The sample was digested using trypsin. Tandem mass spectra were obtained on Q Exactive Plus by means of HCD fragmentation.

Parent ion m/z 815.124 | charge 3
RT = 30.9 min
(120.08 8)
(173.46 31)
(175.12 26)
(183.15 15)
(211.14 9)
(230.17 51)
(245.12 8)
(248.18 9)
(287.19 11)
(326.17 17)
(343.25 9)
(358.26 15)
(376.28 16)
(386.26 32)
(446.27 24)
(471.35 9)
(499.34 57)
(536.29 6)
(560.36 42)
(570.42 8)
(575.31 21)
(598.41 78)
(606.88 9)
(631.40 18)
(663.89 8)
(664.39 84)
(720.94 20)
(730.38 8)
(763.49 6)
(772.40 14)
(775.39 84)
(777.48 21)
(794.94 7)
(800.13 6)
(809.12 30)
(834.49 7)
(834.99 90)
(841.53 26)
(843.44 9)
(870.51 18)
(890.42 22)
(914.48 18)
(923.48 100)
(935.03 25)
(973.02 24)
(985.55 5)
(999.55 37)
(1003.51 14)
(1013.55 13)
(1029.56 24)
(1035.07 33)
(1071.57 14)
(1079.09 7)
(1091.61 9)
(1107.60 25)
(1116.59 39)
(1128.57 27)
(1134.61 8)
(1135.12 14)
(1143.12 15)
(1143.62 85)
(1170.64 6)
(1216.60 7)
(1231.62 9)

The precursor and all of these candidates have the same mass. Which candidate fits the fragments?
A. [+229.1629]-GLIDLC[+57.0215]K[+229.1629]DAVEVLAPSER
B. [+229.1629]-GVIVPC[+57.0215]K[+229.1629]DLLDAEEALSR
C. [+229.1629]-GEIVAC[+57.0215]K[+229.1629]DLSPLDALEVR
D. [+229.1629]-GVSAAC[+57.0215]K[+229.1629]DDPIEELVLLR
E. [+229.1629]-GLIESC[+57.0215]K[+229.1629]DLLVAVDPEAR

B = [+229.1629]-GVIVPC[+57.0215]K[+229.1629]DLLDAEEALSR. Matching b and y ions: 5 for A, 28 for B, 5 for C, 9 for D and 5 for E.

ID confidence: confident, 99%
Matched peaks:
* 175.12 = y1
* 230.17 = tag ion
* 245.12 = y2-NH3
* 287.19 = b1
* 358.26 = a2
* 386.26 = b2
* 446.27 = y4
* 471.35 = a3
* 499.34 = b3
* 570.42 = a4
* 575.31 = y5
* 598.41 = b4
* 606.88 = b7++
* 664.39 = b8++
* 720.94 = b9++
* 730.38 = PC[+57.0215]K[+229.1629]D internal
* 775.39 = y7
* 777.48 = b10++
* 794.94 = y12++
* 809.12 = p-H2O+++
* 834.99 = b11++
* 870.51 = b12++
* 890.42 = y8
* 914.48 = y14-H2O++
* 923.48 = y14++
* 935.03 = b13++
* 973.02 = y15++
* 999.55 = b14++
* 1003.51 = y9
* 1029.56 = y16++
* 1035.07 = b15++
* 1079.09 = y17++
* 1091.61 = b16++
* 1116.59 = y10
* 1135.12 = b17++
* 1231.62 = y11